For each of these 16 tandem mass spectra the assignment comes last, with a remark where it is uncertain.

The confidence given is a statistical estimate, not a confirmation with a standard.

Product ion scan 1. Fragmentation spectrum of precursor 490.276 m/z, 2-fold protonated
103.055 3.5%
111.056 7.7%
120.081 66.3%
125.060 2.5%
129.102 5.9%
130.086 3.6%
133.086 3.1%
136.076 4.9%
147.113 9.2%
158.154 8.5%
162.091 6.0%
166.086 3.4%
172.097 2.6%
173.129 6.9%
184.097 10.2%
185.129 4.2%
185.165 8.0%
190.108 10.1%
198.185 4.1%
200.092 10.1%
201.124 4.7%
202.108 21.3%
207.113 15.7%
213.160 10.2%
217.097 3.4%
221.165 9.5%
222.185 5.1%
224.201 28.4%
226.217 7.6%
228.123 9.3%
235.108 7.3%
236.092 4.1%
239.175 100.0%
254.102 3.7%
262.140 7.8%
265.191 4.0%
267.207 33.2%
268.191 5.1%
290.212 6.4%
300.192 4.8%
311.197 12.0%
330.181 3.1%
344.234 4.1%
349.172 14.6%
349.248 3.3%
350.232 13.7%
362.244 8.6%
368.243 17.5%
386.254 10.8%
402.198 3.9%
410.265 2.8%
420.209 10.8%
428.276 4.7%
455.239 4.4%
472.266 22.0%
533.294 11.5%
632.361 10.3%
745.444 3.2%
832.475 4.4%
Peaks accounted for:
147.113	y1
262.140	y2
349.172	y3
420.209	y4
533.294	y5
632.361	y6
745.444	y7
832.475	y8
235.108	b2
129.102	y1-H2O
130.086	y1-NH3
402.198	y4-H2O
217.097	b2-H2O
330.181	b3-H2O
207.113	a2
300.192	internal SIV
120.081	imm. F
Top candidate: FSIVLASDK, probability 99%
Organism: Rattus norvegicus
Precursor neutral mass: 978.537 Da
Peptide ends: one end was not made by the enzyme
Order taken from the database: none

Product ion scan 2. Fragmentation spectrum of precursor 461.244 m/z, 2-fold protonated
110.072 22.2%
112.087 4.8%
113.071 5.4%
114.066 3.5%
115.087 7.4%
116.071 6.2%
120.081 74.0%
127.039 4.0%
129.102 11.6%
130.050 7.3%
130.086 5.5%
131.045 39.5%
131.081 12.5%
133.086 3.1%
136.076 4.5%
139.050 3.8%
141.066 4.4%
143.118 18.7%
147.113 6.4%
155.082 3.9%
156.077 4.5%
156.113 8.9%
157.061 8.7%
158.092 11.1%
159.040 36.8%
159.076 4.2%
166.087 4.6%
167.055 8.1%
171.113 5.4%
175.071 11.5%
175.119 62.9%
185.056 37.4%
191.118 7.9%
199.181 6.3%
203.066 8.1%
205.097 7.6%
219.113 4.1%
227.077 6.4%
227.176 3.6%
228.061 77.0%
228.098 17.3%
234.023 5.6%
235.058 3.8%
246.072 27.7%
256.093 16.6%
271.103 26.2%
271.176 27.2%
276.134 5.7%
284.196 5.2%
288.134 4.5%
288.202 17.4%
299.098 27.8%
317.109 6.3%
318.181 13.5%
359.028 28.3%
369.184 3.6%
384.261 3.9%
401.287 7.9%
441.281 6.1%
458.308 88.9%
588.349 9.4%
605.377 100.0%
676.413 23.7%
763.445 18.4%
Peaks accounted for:
175.119	y1
288.202	y2
401.287	y3
458.308	y4
605.377	y5
676.413	y6
763.445	y7
159.040	b1
246.072	b2
317.109	b3
158.092	y1-NH3
271.176	y2-NH3
384.261	y3-NH3
441.281	y4-NH3
588.349	y5-NH3
228.061	b2-H2O
299.098	b3-H2O
131.045	a1
131.081	internal SA-CO
141.066	internal SA-H2O
143.118	internal GL-CO
159.076	internal SA
171.113	internal GL
191.118	internal AF-CO
199.181	internal LL-CO
205.097	internal FG
219.113	internal AF
227.176	internal LL
276.134	internal AFG
284.196	internal GLL
318.181	internal FGL
112.087	imm. R-NH3
120.081	imm. F
Top candidate: [Carbamyl]-DSAFGLLR, probability 90%
Precursor neutral mass: 920.473 Da
Order taken from the database: none

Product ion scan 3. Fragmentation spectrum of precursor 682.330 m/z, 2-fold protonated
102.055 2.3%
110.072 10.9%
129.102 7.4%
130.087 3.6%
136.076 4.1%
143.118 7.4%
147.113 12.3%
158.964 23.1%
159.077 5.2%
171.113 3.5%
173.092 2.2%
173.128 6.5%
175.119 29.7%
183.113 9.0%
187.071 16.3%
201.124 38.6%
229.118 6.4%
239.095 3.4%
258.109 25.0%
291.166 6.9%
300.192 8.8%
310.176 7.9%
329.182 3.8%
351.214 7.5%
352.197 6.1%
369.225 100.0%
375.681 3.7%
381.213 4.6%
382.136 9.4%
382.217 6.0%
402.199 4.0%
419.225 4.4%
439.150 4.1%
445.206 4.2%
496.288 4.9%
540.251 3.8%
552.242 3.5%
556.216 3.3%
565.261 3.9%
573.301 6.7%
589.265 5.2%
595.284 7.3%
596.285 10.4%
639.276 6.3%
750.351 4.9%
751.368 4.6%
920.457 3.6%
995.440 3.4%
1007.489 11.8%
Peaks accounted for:
175.119	y1
369.225	y3
750.351	y6
375.681	y6++
920.457	y8
1007.489	y9
187.071	b2
258.109	b3
751.368	b8
995.440	b10
595.284	b12++
351.214	y3-H2O
352.197	y3-NH3
159.077	a2
143.118	internal AV-CO
171.113	internal AV
382.136	internal HED
102.055	imm. E
110.072	imm. H
Top candidate: ADAVSGLHEDPPR, probability 90%
Organism: Rattus norvegicus
Precursor neutral mass: 1362.645 Da
Peptide ends: one end was not made by the enzyme
Order taken from the database: A1-D2, G6-L7, E9-D10

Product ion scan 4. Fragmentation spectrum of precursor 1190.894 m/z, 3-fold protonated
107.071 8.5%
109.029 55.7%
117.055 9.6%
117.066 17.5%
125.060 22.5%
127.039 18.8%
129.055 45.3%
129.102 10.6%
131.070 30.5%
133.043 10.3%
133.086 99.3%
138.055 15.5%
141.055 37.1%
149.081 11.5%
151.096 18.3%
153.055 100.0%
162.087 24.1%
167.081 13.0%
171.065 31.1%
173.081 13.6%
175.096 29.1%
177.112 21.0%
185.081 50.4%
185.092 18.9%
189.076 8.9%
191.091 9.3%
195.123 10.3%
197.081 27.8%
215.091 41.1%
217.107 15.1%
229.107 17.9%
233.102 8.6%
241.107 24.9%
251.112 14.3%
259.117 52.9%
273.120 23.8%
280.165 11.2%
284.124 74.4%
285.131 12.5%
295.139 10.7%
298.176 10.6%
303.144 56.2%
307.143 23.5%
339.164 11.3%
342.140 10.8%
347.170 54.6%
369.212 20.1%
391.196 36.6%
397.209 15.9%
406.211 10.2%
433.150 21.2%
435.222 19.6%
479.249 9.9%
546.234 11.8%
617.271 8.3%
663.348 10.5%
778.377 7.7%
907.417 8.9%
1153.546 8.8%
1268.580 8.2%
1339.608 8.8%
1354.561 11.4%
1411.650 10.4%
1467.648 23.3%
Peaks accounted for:
307.143	y2
406.211	y3
663.348	y5
778.377	y6
907.417	y7
1153.546	y9
1268.580	y10
1339.608	y11
273.120	b2
433.150	b3
546.234	b4
617.271	b5
1354.561	b11
1467.648	b12
129.102	y1-H2O
117.066	a1
133.043	imm. C(cam)
Top candidate: [Carbamidomethyl]-SQC[Carbamidomethyl]LAEIEHDNIPADLPSIAADFVEDKEVC[Carbamidomethyl]K, probability 35%
Precursor neutral mass: 3569.660 Da

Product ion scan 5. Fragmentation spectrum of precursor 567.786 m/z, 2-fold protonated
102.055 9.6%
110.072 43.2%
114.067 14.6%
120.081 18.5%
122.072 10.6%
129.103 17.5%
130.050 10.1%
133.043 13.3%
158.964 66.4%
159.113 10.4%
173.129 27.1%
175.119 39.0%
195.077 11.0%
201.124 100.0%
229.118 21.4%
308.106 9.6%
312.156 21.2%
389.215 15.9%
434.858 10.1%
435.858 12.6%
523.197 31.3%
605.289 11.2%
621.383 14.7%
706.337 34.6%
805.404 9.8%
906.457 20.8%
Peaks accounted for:
175.119	y1
389.215	y3
605.289	y5
706.337	y6
805.404	y7
906.457	y8
229.118	b2
312.156	b3-H2O
201.124	a2
Top candidate: DITVTTDVDR, probability 99%
Organism: Rattus norvegicus
Precursor neutral mass: 1133.557 Da
Peptide ends: one end was not made by the enzyme
Order taken from the database: D1-I2, T6-D7, V8-D9

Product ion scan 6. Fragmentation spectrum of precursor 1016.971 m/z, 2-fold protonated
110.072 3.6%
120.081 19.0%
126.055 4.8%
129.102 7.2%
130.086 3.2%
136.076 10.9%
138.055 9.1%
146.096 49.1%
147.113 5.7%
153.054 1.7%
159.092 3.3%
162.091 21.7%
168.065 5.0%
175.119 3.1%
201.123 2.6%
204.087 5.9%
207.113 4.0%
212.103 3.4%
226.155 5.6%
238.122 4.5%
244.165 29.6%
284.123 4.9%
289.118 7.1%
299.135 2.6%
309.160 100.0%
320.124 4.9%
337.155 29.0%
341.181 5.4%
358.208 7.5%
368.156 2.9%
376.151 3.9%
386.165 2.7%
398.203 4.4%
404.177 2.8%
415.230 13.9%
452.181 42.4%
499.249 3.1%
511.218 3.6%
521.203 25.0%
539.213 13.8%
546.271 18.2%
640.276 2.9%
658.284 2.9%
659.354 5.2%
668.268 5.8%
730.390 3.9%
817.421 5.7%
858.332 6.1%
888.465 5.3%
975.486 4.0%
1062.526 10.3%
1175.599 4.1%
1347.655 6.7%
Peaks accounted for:
147.113	y1
244.165	y2
358.208	y3
415.230	y4
546.271	y5
659.354	y6
730.390	y7
817.421	y8
888.465	y9
975.486	y10
1062.526	y11
1175.599	y12
1347.655	y14
337.155	b2
452.181	b3
539.213	b4
858.332	b7
129.102	y1-H2O
130.086	y1-NH3
226.155	y2-H2O
341.181	y3-NH3
398.203	y4-NH3
521.203	b4-H2O
668.268	b5-H2O
162.091	a1
309.160	a2
511.218	a4
201.123	internal LS
212.103	internal NP
320.124	internal FGD
120.081	imm. F
136.076	imm. Y
Top candidate: [Delta:H(2)C(2)]-YFDSFGDLSSASAIMGNPK, probability 90%
Precursor neutral mass: 2031.927 Da
Order taken from the database: Y1-F2, G6-D7

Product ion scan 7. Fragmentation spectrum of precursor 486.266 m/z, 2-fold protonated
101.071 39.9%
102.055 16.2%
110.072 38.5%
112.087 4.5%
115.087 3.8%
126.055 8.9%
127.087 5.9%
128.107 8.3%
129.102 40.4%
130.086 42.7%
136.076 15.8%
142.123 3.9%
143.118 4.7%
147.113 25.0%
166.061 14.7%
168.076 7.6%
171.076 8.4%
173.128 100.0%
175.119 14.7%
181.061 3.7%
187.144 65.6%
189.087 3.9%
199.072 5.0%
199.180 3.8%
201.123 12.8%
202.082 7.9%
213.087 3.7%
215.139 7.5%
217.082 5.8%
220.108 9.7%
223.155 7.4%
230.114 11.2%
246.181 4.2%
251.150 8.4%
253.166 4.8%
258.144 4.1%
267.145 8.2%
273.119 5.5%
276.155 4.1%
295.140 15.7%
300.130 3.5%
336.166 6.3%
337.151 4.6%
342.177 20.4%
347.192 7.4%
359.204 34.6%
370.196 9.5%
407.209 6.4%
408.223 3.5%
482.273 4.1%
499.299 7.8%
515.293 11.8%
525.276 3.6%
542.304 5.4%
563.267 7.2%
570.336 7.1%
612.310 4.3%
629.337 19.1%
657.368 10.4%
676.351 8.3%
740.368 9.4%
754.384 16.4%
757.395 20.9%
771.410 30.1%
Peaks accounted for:
230.114	y2
499.299	y4
570.336	y5
657.368	y6
771.410	y7
201.123	b2
213.087	y2-NH3
482.273	y4-NH3
754.384	y7-NH3
173.128	a2
273.119	internal NSA
112.087	imm. R-NH3
Top candidate: TVNSALRPN, probability 85%
Organism: Rattus norvegicus
Precursor neutral mass: 970.517 Da
Peptide ends: one end was not made by the enzyme
Order taken from the database: T1-V2, L6-R7, P8-N9

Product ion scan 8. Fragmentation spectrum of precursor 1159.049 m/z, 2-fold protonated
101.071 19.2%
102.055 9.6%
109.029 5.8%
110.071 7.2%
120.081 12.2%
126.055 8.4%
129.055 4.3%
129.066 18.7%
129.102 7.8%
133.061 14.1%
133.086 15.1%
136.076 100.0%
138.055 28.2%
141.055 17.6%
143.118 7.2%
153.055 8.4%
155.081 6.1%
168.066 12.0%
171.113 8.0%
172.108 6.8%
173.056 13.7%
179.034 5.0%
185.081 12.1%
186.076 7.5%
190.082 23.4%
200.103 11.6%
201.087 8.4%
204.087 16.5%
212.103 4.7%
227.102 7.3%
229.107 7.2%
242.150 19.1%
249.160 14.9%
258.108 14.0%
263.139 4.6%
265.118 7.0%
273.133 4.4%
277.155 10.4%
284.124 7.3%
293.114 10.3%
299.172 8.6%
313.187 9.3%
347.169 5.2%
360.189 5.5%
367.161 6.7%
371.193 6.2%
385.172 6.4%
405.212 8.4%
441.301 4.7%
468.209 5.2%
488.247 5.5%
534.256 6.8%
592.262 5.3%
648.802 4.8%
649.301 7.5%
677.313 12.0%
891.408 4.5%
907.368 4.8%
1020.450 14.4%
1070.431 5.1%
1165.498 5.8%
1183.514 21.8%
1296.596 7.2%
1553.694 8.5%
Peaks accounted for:
133.061	y1
190.082	y2
360.189	y4
488.247	y5
891.408	b8
1020.450	b9
1183.514	b10
1296.596	b11
1553.694	b14
173.056	y2-NH3
1165.498	b10-H2O
242.150	internal LGA
258.108	internal GAE
284.124	internal PEG
299.172	internal QAV
313.187	internal LQA
371.193	internal LGAE
385.172	internal PEGT
405.212	internal YLQ
534.256	internal EYLQ
101.071	imm. Q
102.055	imm. E
136.076	imm. Y
Top candidate: LPEGTTYEEYLGAEYLQAVGN, probability 90%
Precursor neutral mass: 2316.083 Da
Peptide ends: one end was not made by the enzyme
Order taken from the database: L1-E8, G12-E14, Y15-L16, A18-V19

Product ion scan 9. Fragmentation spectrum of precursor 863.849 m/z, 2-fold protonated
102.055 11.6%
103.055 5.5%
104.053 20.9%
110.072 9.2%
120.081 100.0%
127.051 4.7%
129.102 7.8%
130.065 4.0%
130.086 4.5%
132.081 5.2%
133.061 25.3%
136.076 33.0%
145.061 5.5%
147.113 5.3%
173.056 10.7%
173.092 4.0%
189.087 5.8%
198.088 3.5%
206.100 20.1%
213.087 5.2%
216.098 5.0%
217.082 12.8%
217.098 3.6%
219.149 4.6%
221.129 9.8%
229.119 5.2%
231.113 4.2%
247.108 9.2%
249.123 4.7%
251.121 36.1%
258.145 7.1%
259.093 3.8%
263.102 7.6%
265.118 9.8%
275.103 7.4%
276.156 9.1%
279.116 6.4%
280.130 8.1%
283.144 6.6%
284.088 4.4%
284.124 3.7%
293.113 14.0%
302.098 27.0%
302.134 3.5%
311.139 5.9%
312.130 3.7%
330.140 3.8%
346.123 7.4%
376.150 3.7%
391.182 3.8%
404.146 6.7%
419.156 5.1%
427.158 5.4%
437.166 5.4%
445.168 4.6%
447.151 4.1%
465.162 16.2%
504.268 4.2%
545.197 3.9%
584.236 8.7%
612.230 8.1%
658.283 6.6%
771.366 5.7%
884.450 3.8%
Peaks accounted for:
133.061	y1
280.130	y2
173.056	b2
302.098	b3
465.162	b4
612.230	b5
263.102	y2-NH3
284.088	b3-H2O
447.151	b4-H2O
145.061	a2
437.166	a4
584.236	a5
198.088	internal NT-H2O
216.098	internal NT
221.129	internal TF-CO
229.119	internal VE
231.113	internal TF-H2O
249.123	internal TF
265.118	internal EY-CO
275.103	internal EY-H2O
283.144	internal YF-CO
293.113	internal EY
311.139	internal YF
330.140	internal GGNT
102.055	imm. E
120.081	imm. F
136.076	imm. Y
Top candidate: DGEYFVEYDGGNTFN, probability 85%
Precursor neutral mass: 1725.683 Da
Peptide ends: one end was not made by the enzyme
Order taken from the database: D1-G2, V6-T13

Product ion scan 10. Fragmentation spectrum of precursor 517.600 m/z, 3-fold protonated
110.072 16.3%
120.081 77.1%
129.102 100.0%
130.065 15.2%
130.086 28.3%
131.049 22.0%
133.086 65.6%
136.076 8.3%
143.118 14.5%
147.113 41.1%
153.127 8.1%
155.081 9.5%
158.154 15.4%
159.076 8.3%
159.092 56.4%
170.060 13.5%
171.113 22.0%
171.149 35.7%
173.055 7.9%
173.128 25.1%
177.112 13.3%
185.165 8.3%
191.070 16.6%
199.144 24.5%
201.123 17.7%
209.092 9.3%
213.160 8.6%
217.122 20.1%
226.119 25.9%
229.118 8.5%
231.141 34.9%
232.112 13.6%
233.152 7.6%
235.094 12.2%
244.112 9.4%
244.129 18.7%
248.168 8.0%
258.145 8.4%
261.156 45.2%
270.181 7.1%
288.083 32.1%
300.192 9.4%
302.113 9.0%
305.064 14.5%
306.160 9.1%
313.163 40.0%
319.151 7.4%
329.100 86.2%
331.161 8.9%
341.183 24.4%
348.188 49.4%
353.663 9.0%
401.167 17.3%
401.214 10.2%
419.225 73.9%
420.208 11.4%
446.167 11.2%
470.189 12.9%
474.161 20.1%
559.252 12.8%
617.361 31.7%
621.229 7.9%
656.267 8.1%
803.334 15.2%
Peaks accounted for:
147.113	y1
261.156	y2
348.188	y3
419.225	y4
617.361	y6
229.118	b2
401.167	b4
129.102	y1-H2O
130.086	y1-NH3
244.129	y2-NH3
331.161	y3-NH3
401.214	y4-H2O
803.334	b7-H2O
201.123	a2
258.145	a3
270.181	internal VVA
288.083	internal N[Deamidated]GD
300.192	internal SIV
474.161	internal N[Deamidated]GDW
120.081	imm. F
159.092	imm. W
Top candidate: LN[Deamidated]GDWFSIVVASNK, probability 98%
Precursor neutral mass: 1549.778 Da
Order taken from the database: L1-N2, G3-D4, W5-I8

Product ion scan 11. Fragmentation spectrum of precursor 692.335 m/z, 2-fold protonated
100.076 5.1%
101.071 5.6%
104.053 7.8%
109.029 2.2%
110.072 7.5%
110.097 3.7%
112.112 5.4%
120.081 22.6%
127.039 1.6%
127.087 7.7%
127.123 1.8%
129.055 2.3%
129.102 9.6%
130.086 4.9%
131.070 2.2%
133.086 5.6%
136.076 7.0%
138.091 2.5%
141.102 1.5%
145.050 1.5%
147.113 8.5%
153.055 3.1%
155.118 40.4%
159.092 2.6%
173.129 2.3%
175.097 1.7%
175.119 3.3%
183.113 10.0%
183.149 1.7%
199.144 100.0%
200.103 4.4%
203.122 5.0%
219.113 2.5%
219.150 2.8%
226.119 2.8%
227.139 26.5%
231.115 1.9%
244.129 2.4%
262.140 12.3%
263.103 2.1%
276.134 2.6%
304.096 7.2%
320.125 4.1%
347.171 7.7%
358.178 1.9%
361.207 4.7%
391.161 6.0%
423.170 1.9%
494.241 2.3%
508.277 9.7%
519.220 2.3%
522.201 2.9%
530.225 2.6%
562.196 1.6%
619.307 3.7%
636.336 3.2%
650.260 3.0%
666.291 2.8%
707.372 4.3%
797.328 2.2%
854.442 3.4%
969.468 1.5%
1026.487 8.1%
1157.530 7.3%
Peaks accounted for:
147.113	y1
262.140	y2
361.207	y3
508.277	y4
636.336	y5
707.372	y6
854.442	y7
969.468	y8
1026.487	y9
1157.530	y10
227.139	b2
358.178	b3
530.225	b5
129.102	y1-H2O
130.086	y1-NH3
244.129	y2-H2O
619.307	y5-NH3
100.076	a1
199.144	a2
200.103	internal AQ
203.122	internal VM-CO
219.113	internal FA
231.115	internal VM
263.103	internal DF
276.134	internal QF
304.096	internal MGD
320.125	internal GDF
347.171	internal FAQ
391.161	internal GDFA
494.241	internal FAQF
101.071	imm. Q
104.053	imm. M
120.081	imm. F
Top candidate: [Delta:H(2)C(2)]-TVMGDFAQFVDK, probability 85%
Organism: Rattus norvegicus
Precursor neutral mass: 1382.655 Da
Order taken from the database: T1-V2

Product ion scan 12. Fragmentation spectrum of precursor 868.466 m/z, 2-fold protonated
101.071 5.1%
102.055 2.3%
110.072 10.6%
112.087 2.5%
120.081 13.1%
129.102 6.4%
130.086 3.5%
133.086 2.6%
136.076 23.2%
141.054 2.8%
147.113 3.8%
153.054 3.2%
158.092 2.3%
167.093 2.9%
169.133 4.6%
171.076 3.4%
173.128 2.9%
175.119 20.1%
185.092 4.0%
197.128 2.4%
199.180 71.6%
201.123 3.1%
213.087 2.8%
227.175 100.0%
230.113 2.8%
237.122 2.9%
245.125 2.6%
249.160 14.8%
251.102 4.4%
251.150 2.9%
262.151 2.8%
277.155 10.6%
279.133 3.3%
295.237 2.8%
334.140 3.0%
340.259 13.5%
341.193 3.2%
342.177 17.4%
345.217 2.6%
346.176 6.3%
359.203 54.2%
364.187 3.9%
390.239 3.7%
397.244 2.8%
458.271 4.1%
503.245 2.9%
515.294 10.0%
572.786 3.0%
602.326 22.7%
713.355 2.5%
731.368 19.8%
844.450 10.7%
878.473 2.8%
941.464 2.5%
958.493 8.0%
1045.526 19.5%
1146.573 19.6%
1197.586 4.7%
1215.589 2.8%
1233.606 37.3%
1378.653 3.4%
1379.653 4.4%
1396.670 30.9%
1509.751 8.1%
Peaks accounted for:
175.119	y1
262.151	y2
359.203	y3
458.271	y4
515.294	y5
602.326	y6
731.368	y7
844.450	y8
958.493	y9
1045.526	y10
1146.573	y11
1233.606	y12
1396.670	y13
1509.751	y14
227.175	b2
340.259	b3
158.092	y1-NH3
245.125	y2-NH3
341.193	y3-H2O
342.177	y3-NH3
713.355	y7-H2O
941.464	y9-NH3
1215.589	y12-H2O
1378.653	y13-H2O
1379.653	y13-NH3
199.180	a2
169.133	internal VP-CO
185.092	internal PS
197.128	internal VP
249.160	internal IY-CO
251.102	internal YS
277.155	internal IY
346.176	internal IYS-H2O
364.187	internal IYS
390.239	internal LIY
102.055	imm. E
112.087	imm. R-NH3
136.076	imm. Y
Top candidate: LLIYSTSNLESGVPSR, probability 75%
Precursor neutral mass: 1734.917 Da

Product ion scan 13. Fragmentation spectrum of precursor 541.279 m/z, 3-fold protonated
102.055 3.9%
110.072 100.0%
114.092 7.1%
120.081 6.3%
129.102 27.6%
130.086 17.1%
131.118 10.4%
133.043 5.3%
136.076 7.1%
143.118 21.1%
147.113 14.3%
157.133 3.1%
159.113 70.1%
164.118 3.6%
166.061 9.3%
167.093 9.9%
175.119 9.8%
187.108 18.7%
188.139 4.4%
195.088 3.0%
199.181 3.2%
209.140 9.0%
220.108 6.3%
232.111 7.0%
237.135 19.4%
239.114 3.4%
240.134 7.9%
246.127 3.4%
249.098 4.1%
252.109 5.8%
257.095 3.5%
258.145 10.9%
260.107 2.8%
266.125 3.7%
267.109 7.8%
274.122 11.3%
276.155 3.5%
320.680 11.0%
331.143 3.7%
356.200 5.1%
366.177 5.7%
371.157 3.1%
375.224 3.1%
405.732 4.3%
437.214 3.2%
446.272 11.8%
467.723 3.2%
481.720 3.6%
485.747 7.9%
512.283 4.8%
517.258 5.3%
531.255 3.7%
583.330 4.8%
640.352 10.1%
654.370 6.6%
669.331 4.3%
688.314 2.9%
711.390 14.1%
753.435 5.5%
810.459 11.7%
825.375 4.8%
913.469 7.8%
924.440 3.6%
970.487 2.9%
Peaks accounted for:
147.113	y1
276.155	y2
375.224	y3
512.283	y4
187.108	b2
129.102	y1-H2O
130.086	y1-NH3
258.145	y2-H2O
159.113	a2
366.177	internal VHE
437.214	internal HEGL
102.055	imm. E
110.072	imm. H
Top candidate: SVVHEGLHNHHVEK, probability 85%
Precursor neutral mass: 1620.815 Da
Peptide ends: one end was not made by the enzyme
Order taken from the database: S1-V2, V3-H10

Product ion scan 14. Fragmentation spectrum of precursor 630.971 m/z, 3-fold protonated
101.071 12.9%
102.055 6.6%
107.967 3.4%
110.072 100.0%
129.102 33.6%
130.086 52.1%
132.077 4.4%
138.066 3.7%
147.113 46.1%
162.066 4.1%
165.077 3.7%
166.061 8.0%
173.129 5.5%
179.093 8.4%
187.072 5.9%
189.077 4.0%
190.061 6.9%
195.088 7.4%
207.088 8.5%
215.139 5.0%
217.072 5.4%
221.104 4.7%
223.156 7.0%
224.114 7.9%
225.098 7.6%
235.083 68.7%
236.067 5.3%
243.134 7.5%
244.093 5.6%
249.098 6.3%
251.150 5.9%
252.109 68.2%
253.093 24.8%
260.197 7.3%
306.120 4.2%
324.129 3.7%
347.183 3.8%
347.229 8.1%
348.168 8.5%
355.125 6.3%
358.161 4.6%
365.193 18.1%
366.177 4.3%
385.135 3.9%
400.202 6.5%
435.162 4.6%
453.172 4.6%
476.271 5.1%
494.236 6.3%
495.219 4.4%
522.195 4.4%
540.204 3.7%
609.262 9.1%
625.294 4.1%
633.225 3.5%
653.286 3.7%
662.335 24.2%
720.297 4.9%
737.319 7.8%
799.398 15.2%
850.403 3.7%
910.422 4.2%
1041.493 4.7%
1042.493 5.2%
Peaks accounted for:
147.113	y1
260.197	y2
347.229	y3
476.271	y4
662.335	y6
799.398	y7
400.202	y7++
1041.493	y9
252.109	b2
365.193	b3
494.236	b4
609.262	b5
737.319	b6
850.403	b7
129.102	y1-H2O
130.086	y1-NH3
910.422	y8-NH3
235.083	b2-NH3
347.183	b3-H2O
348.168	b3-NH3
720.297	b6-NH3
224.114	a2
625.294	precursor-NH3+++
187.072	internal GE
195.088	internal HG
215.139	internal LQ[Deamidated]-CO
223.156	internal HL-CO
243.134	internal LQ[Deamidated]
244.093	internal DQ
251.150	internal HL
306.120	internal HGE-H2O
324.129	internal HGE
358.161	internal LQ[Deamidated]D
453.172	internal HGEE
495.219	internal HLQ[Deamidated]D
101.071	imm. Q
102.055	imm. E
110.072	imm. H
1042.493	y9 iso1
Top candidate: NHLQ[Deamidated]DQLNQHGEESIK, probability 90% or N[Deamidated]HLQDQLNQHGEESIK, probability 5%
The fragments leave the site open.
Organism: Rattus norvegicus
Precursor neutral mass: 1889.891 Da
Order taken from the database: N1-H2, N8-Q9, G11-E12

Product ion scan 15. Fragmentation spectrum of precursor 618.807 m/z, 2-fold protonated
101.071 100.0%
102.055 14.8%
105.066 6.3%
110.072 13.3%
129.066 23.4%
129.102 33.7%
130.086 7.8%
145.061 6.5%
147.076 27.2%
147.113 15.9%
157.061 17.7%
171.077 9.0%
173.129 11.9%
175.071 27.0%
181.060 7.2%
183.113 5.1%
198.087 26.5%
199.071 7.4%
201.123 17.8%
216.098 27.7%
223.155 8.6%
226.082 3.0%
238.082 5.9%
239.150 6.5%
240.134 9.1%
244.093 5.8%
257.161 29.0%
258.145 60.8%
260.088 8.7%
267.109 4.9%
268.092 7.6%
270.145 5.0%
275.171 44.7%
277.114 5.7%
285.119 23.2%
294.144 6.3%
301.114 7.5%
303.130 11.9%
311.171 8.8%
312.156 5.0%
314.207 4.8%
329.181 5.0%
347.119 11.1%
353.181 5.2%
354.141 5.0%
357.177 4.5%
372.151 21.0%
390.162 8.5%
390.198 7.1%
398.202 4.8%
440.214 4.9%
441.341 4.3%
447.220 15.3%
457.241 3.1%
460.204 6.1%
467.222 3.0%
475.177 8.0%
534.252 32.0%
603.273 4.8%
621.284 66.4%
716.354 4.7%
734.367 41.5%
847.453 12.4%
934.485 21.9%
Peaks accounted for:
147.113	y1
275.171	y2
390.198	y3
447.220	y4
534.252	y5
621.284	y6
734.367	y7
847.453	y8
934.485	y9
175.071	b2
303.130	b3
390.162	b4
129.102	y1-H2O
130.086	y1-NH3
257.161	y2-H2O
258.145	y2-NH3
603.273	y6-H2O
716.354	y7-H2O
157.061	b2-H2O
285.119	b3-H2O
372.151	b4-H2O
147.076	a2
145.061	internal SG
173.129	internal SL-CO
183.113	internal SL-H2O
198.087	internal SQ-H2O
201.123	internal SL
216.098	internal SQ
244.093	internal N[Deamidated]Q
260.088	internal SGN[Deamidated]
301.114	internal GN[Deamidated]Q
311.171	internal QSL-H2O
314.207	internal SLL
329.181	internal QSL
347.119	internal SSGN[Deamidated]
101.071	imm. Q
Top candidate: SSQSLLSSGN[Deamidated]QK, probability 99%
Precursor neutral mass: 1235.599 Da
Order taken from the database: none

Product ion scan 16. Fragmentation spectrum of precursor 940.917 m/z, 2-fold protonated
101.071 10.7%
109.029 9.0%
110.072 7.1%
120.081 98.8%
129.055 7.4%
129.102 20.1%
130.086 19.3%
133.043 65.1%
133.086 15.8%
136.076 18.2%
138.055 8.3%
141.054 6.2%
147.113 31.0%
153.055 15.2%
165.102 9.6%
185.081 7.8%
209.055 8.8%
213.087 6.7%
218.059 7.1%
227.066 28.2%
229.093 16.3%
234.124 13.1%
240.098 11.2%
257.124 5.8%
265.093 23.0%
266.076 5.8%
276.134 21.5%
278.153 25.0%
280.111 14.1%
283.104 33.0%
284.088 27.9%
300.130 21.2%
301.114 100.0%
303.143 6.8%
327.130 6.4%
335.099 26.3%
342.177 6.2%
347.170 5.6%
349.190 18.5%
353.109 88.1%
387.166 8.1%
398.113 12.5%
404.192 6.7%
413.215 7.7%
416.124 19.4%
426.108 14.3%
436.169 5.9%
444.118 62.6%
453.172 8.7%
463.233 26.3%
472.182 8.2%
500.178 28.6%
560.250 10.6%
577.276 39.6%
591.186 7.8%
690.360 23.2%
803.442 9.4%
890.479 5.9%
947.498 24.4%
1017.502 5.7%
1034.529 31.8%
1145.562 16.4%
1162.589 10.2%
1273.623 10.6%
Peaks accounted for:
147.113	y1
278.153	y2
349.190	y3
463.233	y4
577.276	y5
690.360	y6
803.442	y7
890.479	y8
947.498	y9
1034.529	y10
1162.589	y11
227.066	b2
284.088	b3
444.118	b4
591.186	b5
129.102	y1-H2O
130.086	y1-NH3
560.250	y5-NH3
1017.502	y10-NH3
1145.562	y11-NH3
1273.623	y12-NH3
209.055	b2-H2O
266.076	b3-H2O
426.108	b4-H2O
416.124	a4
218.059	internal GC[Carbamidomethyl]
229.093	internal NN
257.124	internal QQ
276.134	internal FQ
300.130	internal NNA
342.177	internal LNN
404.192	internal FQQ
413.215	internal LNNA
101.071	imm. Q
120.081	imm. F
133.043	imm. C(cam)
Top candidate: EN[Ammonia-loss]GC[Carbamidomethyl]FQQSGSLLNNAMK, probability 75%
Precursor neutral mass: 1879.819 Da

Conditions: Organism(s): Rattus norvegicus. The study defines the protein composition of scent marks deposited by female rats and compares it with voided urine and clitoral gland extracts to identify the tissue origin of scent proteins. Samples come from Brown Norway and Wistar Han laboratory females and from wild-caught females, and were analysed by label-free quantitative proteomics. Proteolysis: trypsin.